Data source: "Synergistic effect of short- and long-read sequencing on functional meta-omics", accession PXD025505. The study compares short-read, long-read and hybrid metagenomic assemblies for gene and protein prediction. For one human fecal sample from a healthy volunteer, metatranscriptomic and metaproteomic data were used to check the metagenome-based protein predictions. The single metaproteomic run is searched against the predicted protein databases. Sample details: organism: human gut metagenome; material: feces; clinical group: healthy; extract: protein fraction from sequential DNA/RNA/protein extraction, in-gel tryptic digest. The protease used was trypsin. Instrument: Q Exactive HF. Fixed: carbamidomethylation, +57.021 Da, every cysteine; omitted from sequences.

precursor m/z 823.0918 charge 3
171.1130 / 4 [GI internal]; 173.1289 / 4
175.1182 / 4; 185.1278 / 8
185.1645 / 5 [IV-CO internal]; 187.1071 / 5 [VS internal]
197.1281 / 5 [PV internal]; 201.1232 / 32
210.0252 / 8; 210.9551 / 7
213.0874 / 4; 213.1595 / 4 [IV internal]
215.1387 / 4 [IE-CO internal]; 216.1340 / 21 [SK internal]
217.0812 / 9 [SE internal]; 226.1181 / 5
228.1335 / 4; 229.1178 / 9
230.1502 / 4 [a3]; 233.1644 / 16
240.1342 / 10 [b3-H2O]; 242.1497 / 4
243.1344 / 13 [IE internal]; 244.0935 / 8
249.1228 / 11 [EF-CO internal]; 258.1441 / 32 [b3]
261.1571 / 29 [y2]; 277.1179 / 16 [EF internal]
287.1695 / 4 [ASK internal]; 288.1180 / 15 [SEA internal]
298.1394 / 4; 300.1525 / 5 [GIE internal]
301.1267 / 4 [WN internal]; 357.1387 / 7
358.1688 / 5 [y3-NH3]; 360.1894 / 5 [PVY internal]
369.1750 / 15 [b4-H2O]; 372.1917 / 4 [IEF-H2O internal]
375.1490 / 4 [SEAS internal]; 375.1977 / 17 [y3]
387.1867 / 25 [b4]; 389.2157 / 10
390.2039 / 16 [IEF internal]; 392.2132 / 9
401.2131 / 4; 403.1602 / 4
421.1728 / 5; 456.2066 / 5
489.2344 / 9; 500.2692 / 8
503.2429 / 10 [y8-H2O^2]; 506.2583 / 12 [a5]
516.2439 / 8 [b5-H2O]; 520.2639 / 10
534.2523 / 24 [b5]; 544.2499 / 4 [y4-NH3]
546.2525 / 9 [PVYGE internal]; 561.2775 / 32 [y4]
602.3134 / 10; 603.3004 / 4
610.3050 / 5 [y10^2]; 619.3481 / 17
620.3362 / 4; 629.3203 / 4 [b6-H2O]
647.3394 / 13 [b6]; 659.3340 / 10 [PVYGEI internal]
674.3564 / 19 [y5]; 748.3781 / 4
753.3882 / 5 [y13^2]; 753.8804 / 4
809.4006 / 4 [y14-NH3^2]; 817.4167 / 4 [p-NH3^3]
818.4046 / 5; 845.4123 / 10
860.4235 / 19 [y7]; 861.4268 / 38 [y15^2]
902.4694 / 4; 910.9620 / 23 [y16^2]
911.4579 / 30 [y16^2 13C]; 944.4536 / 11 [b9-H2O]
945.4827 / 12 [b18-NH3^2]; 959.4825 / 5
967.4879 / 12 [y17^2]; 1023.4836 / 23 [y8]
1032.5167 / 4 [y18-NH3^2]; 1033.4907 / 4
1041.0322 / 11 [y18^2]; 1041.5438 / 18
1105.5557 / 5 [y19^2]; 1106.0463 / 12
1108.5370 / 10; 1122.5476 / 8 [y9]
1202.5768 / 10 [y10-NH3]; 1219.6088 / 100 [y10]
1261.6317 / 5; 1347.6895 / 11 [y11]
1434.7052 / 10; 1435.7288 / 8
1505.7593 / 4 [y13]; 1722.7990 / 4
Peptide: SGIEFIVSEASKPVYGEIWNNK, probability 99%
PTMs: none
Calculated mass: 2466.2431 Da
Error: +4.2 ppm
Explained intensity: 71%
Bonds covered: 15 of 21
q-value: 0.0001
Order not shown by the fragments: S1-I3, S8-E9, A10-S11, G16-E17, N21-K22